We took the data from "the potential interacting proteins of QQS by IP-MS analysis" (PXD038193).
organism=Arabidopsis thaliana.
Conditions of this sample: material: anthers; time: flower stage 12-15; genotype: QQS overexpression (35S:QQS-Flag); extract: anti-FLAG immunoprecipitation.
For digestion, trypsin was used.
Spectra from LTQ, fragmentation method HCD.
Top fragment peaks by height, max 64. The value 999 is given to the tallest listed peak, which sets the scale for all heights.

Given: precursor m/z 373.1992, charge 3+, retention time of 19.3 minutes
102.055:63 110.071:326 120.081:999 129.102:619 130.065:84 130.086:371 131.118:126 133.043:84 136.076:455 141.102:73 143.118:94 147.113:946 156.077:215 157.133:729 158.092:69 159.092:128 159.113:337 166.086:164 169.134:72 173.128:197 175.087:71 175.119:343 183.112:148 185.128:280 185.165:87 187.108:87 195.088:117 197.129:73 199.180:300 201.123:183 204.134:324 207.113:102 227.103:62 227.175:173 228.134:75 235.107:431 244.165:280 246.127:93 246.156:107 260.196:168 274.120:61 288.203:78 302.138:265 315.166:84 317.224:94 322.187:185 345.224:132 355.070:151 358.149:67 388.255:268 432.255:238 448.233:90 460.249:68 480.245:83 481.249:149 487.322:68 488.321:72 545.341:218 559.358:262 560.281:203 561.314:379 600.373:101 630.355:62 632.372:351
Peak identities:
147.11	y1
260.20	y2
159.11	y3++
388.26	y4
487.32	y5
244.17	y5++
358.15	b3
129.10	y1-H2O
130.09	y1-NH3
228.13	internal-VAG
110.07	imm. H
133.04	imm. C(cam)
136.08	imm. Y
Peptide: YGHC(+57.02)LVAGLK (confidence 99%)
Mods: carbamidomethylation on C4
Elemental formula: C50H80N14O13S
Monoisotopic mass: 1116.5750 Da
Error: +0.7 ppm